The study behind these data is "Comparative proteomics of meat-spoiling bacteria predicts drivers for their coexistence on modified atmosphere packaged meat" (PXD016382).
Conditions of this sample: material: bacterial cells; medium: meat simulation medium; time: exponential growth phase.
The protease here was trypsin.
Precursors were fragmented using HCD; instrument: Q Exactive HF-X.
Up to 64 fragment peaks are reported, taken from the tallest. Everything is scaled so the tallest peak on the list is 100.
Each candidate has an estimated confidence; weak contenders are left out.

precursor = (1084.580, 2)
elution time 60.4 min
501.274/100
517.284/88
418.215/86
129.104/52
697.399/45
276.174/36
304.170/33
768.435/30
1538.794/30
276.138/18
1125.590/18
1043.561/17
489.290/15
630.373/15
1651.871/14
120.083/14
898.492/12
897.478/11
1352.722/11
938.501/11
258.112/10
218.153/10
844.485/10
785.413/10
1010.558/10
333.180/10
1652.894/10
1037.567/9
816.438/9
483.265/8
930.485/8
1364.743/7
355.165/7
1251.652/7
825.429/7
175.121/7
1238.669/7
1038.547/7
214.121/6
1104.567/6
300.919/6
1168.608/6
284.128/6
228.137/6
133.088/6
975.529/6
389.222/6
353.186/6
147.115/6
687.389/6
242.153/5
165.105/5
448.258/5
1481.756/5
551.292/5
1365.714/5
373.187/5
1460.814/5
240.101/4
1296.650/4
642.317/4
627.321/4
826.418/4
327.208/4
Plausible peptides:
1) [Carbamidomethyl]-VFNVLGENIDLEAPVPADAK (confidence 0.75)
Observed mass: 2167.145 Da
Fragment matches: 147.115 is y1, 218.153 is y2, 333.180 is y3, 501.274 is y5, 697.399 is y7, 768.435 is y8, 897.478 is y9, 1010.558 is y10, 1125.590 is y11, 1238.669 is y12, 1352.722 is y13, 1481.756 is y14, 1538.794 is y15, 1651.871 is y16, 304.170 is b2, 418.215 is b3, 517.284 is b4, 630.373 is b5, 687.389 is b6, 816.438 is b7, 930.485 is b8, 1043.561 is b9, 483.265 is y5-H2O, 129.104 is a1, 276.174 is a2, 489.290 is a4, 214.121 is int NV, 228.137 is int NI, 258.112 is int ADA, 284.128 is int PAD, 327.208 is int NVL, 355.165 is int PADA, 551.292 is int PVPADA, 120.083 is imm(F)